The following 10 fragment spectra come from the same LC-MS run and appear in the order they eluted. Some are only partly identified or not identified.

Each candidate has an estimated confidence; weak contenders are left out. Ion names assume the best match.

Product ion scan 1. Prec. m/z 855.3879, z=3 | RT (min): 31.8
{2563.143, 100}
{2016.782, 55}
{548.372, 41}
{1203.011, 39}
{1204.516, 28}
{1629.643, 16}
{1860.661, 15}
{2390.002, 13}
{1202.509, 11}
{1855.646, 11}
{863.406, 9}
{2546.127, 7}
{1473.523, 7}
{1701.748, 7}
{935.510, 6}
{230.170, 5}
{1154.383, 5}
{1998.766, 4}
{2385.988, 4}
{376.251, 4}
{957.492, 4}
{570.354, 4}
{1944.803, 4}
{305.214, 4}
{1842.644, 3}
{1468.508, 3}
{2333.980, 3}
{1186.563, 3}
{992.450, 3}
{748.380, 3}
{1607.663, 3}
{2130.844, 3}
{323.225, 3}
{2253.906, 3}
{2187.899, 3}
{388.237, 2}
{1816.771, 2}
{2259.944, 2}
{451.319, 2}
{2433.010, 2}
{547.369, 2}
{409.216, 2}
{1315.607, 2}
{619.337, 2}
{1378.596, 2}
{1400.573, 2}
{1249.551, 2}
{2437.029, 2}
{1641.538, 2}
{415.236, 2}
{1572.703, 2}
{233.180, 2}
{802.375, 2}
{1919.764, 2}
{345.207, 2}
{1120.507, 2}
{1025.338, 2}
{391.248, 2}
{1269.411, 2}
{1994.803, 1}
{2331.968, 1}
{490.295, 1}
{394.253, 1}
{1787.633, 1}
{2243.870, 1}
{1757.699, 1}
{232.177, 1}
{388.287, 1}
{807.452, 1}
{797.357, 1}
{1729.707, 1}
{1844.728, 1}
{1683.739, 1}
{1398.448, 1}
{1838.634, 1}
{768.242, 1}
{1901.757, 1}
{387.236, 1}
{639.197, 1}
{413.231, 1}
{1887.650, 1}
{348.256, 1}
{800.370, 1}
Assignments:
305.214,tag ion
348.256,a1
376.251,b1
451.319,y1
490.295,b2
548.372,y2
619.337,b3
748.380,b4
807.452,y5
863.406,b5
935.510,y7
992.450,b6
1120.507,b7
1186.563,y10
1249.551,b8
1315.607,y11
1378.596,b9
1572.703,y13
1629.643,b12
1683.739,y14-H2O
1701.748,y14
1729.707,a14
1757.699,b14
1816.771,y15
1844.728,b15
1901.757,b16
1998.766,b17-H2O
2016.782,b17
Assignment: [+304.2071]-ANEEDEQEEGGDGASGDPK[+304.2071], carrying a sodium ion in place of a proton (+21.982 Da) at an undetermined site (0.90)

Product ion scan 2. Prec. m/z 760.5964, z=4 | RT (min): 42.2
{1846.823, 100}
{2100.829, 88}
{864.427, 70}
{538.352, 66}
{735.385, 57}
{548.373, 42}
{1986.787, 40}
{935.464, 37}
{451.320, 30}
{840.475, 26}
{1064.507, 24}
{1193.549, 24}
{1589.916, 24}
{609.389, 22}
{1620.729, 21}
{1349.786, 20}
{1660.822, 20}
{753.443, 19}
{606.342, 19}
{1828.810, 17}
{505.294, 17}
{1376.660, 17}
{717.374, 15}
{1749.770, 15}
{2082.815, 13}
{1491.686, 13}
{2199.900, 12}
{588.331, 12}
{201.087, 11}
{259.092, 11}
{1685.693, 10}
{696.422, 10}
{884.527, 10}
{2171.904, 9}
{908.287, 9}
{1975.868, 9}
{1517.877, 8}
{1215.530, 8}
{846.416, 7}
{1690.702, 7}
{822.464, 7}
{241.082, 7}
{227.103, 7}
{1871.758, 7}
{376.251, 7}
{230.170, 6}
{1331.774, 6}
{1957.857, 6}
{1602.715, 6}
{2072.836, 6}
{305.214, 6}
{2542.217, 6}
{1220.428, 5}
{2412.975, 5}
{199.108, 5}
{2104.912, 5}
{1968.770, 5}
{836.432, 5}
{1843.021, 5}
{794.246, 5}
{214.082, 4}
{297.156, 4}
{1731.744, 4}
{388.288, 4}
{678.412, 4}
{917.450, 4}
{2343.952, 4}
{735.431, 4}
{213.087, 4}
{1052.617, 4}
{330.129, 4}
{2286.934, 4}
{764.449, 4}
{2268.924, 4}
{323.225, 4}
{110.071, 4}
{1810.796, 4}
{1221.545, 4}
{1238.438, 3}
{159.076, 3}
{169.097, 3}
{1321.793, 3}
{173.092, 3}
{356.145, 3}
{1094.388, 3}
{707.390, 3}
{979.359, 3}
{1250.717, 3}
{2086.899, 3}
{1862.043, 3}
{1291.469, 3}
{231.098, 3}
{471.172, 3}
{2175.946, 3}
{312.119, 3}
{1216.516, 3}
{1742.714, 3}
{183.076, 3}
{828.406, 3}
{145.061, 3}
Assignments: -
Assignment: unknown

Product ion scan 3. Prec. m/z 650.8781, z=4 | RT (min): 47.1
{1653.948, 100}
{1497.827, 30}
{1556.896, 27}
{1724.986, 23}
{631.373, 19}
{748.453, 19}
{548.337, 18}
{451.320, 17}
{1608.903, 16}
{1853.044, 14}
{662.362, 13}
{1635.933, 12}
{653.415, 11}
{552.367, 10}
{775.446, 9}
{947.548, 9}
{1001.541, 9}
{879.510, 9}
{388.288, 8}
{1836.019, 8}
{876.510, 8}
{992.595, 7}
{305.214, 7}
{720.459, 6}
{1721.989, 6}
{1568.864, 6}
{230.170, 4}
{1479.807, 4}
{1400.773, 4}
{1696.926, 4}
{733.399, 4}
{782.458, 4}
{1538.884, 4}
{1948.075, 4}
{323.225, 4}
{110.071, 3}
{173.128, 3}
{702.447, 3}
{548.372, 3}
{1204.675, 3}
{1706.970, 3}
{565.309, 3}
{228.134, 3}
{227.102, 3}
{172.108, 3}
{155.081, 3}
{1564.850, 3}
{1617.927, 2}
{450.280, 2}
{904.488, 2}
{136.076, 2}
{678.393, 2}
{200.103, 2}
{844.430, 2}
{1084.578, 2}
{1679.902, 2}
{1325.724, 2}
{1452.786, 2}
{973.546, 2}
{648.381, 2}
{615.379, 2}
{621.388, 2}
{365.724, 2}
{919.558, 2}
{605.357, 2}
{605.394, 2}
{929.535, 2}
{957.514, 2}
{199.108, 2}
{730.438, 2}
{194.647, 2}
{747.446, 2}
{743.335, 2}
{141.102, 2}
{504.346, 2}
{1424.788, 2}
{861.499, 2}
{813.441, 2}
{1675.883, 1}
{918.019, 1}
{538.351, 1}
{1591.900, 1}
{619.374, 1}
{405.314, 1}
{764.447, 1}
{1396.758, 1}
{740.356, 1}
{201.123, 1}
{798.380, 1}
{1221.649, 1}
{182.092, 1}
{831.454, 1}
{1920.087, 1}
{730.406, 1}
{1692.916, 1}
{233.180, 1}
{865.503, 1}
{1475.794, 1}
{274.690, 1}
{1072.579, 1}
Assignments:
172.108,internal QA-CO
173.128,internal TV-CO
199.108,internal PE-CO
200.103,internal QA
201.123,internal TV
227.102,internal PE
228.134,internal VQ
305.214,tag ion
365.724,b4-H2O++
405.314,a1
450.280,internal PPVR
451.320,y1
548.337,b2
552.367,y2
565.309,internal PVRPD
621.388,a3
631.373,b3-H2O
653.415,y3
662.362,internal PPVRPD
678.393,internal PVRPDL
720.459,a4
747.446,b11++
748.453,b4
764.447,y4-H2O
782.458,y4
861.499,b13++
876.510,b5
879.510,y5
918.019,y14-H2O++
919.558,a6
929.535,b6-H2O
947.548,b6
992.595,y6
1204.675,y8
1538.884,y11-H2O
1556.896,y11
1608.903,b12
1635.933,y12-H2O
1653.948,y12
1706.970,y13-H2O
1721.989,b13
1724.986,y13
1836.019,y14-NH3
1853.044,y14
1920.087,a15
1948.075,b15
Assignment: K[+304.2071]DTVQAPPVRPDLPETTK[+304.2071] (0.75); else [+304.2071]-KDTVQAPPVRPDLPETTK[+304.2071] (0.25)
The site of the modification is ambiguous.

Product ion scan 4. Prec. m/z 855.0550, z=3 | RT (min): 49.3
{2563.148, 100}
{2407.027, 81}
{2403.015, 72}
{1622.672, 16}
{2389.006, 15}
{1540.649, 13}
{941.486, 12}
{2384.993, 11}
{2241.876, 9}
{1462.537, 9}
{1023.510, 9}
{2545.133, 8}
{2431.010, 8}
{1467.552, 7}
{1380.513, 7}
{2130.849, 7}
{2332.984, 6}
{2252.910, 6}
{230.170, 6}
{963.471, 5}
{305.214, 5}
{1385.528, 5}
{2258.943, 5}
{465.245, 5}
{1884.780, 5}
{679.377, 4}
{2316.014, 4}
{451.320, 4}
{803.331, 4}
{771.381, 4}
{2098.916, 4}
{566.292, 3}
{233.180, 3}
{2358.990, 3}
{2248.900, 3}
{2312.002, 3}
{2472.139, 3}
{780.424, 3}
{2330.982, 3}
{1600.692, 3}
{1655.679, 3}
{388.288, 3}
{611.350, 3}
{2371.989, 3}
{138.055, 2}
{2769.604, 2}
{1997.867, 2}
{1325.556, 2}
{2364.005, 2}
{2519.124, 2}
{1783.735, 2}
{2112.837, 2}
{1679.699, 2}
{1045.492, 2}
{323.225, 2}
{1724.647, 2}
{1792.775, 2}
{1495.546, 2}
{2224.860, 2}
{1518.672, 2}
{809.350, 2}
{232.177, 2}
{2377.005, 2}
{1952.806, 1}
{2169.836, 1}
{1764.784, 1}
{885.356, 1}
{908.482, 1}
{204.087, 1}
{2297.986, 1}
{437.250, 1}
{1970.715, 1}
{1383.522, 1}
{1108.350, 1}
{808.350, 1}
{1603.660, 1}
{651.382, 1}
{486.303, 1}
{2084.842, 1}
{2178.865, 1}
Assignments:
305.214,tag ion
437.250,a1
451.320,y1
465.245,b1
566.292,b2
611.350,y2
651.382,a3
679.377,b3
771.381,y3
780.424,b4
908.482,b5
941.486,y5
1023.510,b6
1325.556,y8
1540.649,y10
1622.672,b11
1655.679,y11
1679.699,b12
1764.784,a13
1783.735,y12
1792.775,b13
1884.780,y13
1952.806,b14
1997.867,y14
2084.842,a15
2098.916,y15
2112.837,b15
2563.148,precursor
Assignment: [+304.2071]-C[+57.0215]TLTQDSQC[+57.0215]SDGLC[+57.0215]C[+57.0215]K[+304.2071] and a sodium ion in place of a proton (+21.982 Da), position not fixed by the fragments (0.90)

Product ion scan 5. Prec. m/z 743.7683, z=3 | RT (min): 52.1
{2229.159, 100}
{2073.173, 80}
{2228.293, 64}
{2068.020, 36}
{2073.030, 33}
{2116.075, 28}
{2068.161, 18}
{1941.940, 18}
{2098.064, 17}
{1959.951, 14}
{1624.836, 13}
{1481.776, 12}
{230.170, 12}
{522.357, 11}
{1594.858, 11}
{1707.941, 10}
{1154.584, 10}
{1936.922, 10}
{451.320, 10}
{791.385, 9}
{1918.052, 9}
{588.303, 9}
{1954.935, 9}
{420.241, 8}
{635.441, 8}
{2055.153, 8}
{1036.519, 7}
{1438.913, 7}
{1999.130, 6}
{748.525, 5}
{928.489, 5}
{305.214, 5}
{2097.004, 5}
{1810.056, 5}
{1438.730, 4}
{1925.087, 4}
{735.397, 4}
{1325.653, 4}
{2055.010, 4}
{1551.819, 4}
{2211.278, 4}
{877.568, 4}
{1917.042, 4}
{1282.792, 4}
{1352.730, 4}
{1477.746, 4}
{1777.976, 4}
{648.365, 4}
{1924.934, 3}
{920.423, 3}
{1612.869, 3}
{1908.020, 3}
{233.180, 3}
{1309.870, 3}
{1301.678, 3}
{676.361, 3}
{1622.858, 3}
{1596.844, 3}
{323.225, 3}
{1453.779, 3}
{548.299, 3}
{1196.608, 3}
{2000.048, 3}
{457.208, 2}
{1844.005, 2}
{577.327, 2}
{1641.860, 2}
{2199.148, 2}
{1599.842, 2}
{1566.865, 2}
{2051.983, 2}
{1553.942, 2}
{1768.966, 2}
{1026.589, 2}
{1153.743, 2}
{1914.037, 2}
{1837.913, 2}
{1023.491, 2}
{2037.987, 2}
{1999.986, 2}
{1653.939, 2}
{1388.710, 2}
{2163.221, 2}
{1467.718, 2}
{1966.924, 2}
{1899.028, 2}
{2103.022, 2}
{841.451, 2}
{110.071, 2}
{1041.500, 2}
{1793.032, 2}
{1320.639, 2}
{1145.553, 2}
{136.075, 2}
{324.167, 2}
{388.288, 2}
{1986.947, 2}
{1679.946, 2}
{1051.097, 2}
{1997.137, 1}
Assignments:
305.214,tag ion
420.241,b1
451.320,y1
522.357,y2
548.299,b2
635.441,y3
648.365,a3
676.361,b3
748.525,y4
791.385,b4
877.568,y5
920.423,b5
1309.870,y6
1352.730,b6
1438.913,y7
1453.779,a7
1481.776,b7
1553.942,y8
1566.865,a8
1594.858,b8
1679.946,a9
1707.941,b9
1793.032,y10-NH3
1810.056,y10
Assignment: [+304.2071]-N[+0.9840]QQDEK[+304.2071]ELLAK[+304.2071] (0.99)

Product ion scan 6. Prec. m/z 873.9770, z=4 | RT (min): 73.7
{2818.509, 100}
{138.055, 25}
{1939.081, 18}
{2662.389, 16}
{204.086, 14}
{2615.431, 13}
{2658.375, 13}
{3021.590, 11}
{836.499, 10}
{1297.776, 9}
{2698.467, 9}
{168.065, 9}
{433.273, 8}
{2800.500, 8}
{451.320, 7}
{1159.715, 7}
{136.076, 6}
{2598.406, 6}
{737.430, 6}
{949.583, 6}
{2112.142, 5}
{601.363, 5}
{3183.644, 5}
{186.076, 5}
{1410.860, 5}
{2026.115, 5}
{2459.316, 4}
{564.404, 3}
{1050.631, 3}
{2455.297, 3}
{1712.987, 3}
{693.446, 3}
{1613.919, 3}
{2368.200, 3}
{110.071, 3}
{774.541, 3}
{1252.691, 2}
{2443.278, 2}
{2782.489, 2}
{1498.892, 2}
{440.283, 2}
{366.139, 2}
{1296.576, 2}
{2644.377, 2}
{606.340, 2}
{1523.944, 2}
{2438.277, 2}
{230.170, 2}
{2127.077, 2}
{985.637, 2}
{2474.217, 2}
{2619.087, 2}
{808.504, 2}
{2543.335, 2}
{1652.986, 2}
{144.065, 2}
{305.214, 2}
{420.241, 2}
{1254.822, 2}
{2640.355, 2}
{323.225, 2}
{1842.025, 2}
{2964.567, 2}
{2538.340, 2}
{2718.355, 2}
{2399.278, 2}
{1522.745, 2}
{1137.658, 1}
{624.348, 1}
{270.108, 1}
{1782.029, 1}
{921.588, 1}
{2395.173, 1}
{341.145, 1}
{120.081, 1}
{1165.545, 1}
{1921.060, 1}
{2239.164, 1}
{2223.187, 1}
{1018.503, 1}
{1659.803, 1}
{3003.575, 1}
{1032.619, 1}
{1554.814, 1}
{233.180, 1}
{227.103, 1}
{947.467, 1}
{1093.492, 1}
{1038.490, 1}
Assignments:
305.214,tag ion
451.320,y1
564.404,y2
606.340,b6-H2O
624.348,b6
737.430,b7
774.541,y4
808.504,a8
836.499,b8
921.588,a9
949.583,b9
985.637,y6
1032.619,b10-H2O
1050.631,b10
1137.658,b11
1252.691,b12
1254.822,y8
1498.892,y10
1554.814,b15
1613.919,y11
1712.987,y12
1842.025,y13
1921.060,y14-H2O
1939.081,y14
2026.115,y15
2223.187,y17-H2O
2395.173,b22
2443.278,y19
2640.355,y21-NH3
Assignment: RPTPATLVLTSDQSSPEVDEDRIPNPLLK[+304.2071] (0.99)

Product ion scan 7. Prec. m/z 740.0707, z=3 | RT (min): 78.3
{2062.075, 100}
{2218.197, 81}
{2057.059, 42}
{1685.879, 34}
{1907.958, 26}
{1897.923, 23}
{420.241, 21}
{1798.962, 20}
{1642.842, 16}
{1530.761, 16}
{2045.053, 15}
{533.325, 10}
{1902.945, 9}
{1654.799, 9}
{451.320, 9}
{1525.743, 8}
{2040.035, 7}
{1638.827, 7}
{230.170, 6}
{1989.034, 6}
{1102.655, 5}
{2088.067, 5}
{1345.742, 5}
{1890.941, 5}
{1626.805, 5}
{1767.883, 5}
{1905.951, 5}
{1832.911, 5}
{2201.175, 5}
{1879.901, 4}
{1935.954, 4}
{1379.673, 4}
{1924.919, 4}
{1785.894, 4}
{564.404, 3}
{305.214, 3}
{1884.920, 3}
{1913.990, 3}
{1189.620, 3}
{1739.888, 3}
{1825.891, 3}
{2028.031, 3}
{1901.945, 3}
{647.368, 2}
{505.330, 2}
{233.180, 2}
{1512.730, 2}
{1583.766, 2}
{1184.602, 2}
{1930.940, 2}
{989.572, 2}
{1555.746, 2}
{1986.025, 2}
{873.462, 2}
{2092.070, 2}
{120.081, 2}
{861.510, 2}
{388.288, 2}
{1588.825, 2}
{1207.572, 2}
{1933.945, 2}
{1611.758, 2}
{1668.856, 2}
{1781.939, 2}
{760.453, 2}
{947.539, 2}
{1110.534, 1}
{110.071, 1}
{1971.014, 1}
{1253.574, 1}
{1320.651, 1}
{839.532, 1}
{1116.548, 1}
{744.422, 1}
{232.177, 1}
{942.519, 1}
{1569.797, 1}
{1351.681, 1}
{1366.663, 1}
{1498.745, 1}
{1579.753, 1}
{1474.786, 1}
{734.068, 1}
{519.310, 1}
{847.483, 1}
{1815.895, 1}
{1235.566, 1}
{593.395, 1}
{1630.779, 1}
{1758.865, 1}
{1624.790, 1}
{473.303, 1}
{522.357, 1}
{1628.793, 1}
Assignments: -
Assignment: not identified

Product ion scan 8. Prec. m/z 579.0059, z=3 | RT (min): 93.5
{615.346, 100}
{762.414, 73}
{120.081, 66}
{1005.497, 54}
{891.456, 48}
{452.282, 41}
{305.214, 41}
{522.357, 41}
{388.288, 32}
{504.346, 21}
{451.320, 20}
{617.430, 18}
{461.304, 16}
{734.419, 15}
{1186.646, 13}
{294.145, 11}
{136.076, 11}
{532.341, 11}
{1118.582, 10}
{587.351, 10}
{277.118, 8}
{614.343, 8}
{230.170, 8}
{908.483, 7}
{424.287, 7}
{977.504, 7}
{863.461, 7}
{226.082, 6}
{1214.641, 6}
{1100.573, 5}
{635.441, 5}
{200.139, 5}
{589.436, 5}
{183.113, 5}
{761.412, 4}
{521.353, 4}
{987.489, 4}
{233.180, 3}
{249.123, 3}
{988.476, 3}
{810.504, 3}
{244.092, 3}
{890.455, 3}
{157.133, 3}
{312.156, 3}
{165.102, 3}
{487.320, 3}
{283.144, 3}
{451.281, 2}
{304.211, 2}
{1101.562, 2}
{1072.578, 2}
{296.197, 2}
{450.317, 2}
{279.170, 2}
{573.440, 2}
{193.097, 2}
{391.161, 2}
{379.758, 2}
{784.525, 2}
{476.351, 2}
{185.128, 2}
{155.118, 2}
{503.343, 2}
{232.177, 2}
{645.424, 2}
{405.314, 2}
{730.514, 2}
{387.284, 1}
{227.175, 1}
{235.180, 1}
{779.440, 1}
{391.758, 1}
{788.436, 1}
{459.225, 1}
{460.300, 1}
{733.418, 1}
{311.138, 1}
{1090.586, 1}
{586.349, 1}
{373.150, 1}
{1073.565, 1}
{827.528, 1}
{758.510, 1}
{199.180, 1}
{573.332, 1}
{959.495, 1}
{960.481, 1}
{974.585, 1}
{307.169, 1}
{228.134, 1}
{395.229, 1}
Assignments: -
Assignment: unknown

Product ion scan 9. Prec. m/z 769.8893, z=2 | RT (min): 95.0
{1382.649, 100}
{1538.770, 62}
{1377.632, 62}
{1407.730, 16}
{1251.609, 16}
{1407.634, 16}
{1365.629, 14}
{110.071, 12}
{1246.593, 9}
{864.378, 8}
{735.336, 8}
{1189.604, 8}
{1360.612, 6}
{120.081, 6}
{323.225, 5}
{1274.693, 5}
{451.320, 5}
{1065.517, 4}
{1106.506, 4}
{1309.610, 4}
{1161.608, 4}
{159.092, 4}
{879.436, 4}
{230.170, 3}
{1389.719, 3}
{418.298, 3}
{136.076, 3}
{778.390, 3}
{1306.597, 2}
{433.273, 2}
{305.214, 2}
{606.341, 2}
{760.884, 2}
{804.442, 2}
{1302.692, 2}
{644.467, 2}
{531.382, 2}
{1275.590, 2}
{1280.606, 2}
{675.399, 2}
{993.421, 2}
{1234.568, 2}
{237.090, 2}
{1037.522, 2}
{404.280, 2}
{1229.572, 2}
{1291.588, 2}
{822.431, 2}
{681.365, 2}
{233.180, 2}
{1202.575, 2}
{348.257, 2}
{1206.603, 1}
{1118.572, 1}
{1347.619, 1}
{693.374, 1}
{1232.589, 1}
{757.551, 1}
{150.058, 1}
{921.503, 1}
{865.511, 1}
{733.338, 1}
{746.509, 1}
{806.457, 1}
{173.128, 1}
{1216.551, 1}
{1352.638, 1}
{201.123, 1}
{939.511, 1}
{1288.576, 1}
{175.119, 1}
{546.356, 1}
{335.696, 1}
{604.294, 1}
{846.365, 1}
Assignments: -
Assignment: unassigned

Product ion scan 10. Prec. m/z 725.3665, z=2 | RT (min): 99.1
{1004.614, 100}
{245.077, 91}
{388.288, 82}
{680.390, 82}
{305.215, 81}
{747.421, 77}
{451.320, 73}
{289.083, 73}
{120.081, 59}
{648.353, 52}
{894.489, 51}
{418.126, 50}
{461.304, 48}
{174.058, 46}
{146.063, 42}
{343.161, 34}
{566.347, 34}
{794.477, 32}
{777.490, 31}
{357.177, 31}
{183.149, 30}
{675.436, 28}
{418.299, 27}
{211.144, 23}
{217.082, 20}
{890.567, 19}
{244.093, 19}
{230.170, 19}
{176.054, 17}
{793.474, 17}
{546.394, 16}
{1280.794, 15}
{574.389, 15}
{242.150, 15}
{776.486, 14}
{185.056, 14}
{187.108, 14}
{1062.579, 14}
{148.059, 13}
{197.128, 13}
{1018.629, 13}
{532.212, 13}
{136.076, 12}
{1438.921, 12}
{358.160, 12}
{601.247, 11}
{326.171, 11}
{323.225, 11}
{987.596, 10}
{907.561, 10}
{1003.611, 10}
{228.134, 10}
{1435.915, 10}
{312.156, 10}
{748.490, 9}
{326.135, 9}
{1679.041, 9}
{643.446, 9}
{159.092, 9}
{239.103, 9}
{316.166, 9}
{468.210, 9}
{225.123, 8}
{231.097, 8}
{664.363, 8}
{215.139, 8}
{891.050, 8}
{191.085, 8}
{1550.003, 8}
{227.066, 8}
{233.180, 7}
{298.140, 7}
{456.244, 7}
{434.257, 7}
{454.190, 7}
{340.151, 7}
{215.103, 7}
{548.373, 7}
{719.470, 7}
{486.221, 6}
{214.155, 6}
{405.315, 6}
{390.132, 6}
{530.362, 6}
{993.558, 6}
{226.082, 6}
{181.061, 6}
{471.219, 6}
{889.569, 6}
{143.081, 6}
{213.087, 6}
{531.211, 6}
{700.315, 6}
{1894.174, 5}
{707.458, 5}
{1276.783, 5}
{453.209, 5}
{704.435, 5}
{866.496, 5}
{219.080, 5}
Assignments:
120.081,imm(F)
136.076,imm(Y)
239.103,y2
305.215,tag ion
434.257,b1
648.353,b3
747.421,b4
866.496,a5
894.489,b5
993.558,b6
1062.579,b7-H2O
Assignment: [+304.2071]-EVDVFVSMGY (0.75)

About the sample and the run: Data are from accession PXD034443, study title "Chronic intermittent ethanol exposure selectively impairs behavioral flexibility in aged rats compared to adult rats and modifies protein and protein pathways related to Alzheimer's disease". The sample derives from Rattus norvegicus. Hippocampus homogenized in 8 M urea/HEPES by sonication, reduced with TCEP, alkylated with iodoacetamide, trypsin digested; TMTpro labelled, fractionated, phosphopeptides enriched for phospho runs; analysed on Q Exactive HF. Sample conditions: material: hippocampus; time: young adult (8 weeks old at start); tmt mix: ethanol gavage and water gavage rats; fraction: 21. Protease used: trypsin. Measured on Q Exactive HF.